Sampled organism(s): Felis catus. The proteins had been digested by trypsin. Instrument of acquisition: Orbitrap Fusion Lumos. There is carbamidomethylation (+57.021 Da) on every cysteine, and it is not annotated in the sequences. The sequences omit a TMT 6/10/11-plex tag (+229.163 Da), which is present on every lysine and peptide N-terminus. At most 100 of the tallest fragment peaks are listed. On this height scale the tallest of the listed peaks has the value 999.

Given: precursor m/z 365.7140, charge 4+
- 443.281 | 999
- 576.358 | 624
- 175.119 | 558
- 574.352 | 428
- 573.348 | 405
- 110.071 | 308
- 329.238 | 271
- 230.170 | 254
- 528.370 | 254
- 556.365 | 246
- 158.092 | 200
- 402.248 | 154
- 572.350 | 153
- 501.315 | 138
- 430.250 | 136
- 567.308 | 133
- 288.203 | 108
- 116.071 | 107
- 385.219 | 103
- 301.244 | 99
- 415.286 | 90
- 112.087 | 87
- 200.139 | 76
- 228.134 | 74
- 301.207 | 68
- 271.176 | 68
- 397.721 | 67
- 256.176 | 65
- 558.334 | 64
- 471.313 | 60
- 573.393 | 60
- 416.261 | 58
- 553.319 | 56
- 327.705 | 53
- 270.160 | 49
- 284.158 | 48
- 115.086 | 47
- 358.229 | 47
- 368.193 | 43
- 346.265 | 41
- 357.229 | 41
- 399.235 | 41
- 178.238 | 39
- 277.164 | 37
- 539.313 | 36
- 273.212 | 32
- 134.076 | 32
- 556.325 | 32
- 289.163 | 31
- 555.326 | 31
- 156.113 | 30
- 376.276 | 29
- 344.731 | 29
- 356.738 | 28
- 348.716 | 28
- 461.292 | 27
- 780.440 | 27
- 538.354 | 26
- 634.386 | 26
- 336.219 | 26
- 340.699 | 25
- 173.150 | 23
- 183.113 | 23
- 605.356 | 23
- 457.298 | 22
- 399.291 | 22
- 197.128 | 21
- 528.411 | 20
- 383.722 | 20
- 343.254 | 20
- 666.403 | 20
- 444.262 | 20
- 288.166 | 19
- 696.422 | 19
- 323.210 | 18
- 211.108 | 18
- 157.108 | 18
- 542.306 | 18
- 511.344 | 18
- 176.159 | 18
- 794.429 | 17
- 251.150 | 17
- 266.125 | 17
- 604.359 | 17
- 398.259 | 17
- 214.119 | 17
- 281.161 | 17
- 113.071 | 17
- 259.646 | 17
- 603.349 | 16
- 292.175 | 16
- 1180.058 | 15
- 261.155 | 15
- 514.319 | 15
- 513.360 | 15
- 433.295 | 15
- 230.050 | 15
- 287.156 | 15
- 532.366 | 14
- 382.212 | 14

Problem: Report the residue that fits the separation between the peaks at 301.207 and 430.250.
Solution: The interval measures 129.043 and matches glutamate (E), residue mass 129.043.

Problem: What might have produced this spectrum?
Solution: AEHINIHQLR (prob. 0.99)

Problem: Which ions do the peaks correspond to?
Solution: 110.071 is immonium H | 112.087 is immonium R-NH3 | 157.108 is y1-H2O | 158.092 is y1-NH3 | 175.119 is y1 | 230.170 is tag ion | 271.176 is y2-NH3 | 273.212 is a1 | 277.164 is y4++ | 284.158 is b3++ | 288.203 is y2 | 301.207 is b1 | 340.699 is b4++ | 382.212 is y6-NH3++ | 397.721 is b5++ | 399.235 is y3-NH3 | 416.261 is y3 | 430.250 is b2 | 539.313 is a3 | 553.319 is y4 | 567.308 is b3 | 666.403 is y5 | 780.440 is y6 | 794.429 is b5

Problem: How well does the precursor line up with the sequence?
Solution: Calculated m/z 365.7137 implies an error of +0.7 ppm.

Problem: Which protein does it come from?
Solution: SH3 domain-containing protein (HCLS1, A0ABI7YSE6), residues 49 to 58.

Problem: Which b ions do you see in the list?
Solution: b1, b2, b3, b4 and b5.